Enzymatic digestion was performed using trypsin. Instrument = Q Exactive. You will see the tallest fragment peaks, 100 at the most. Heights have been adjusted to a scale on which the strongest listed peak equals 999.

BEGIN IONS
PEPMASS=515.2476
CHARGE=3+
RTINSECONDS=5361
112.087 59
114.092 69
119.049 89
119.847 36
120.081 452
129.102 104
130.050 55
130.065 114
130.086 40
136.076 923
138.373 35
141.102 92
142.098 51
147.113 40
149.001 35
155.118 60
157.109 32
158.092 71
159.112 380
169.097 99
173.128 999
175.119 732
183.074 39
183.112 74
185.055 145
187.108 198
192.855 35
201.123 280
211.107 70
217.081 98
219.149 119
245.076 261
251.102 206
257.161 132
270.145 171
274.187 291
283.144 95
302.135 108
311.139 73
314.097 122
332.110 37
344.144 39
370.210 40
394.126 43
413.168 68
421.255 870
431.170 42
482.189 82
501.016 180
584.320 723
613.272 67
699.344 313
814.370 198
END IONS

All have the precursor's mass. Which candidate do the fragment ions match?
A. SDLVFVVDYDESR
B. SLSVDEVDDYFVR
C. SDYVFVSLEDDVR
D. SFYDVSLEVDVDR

Option: B; peptide: SLSVDEVDDYFVR.

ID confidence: confident
Marked peaks: 112.087 = R-NH3 immonium, 120.081 = F immonium, 136.076 = Y immonium, 157.109 = y1-H2O, 158.092 = y1-NH3, 159.112 = int. SV-CO, 169.097 = int. SV-H2O, 173.128 = a2, 175.119 = y1, 183.112 = b2-H2O, 187.108 = int. SV, 201.123 = b2, 217.081 = int. DE-CO, 245.076 = int. DE, 257.161 = y2-NH3, 270.145 = b3-H2O, 274.187 = y2, 283.144 = int. YF-CO, 302.135 = int. SVD, 311.139 = int. YF, 344.144 = int. VDE, 394.126 = int. DDY, 421.255 = y3, 584.320 = y4, 699.344 = y5, 814.370 = y6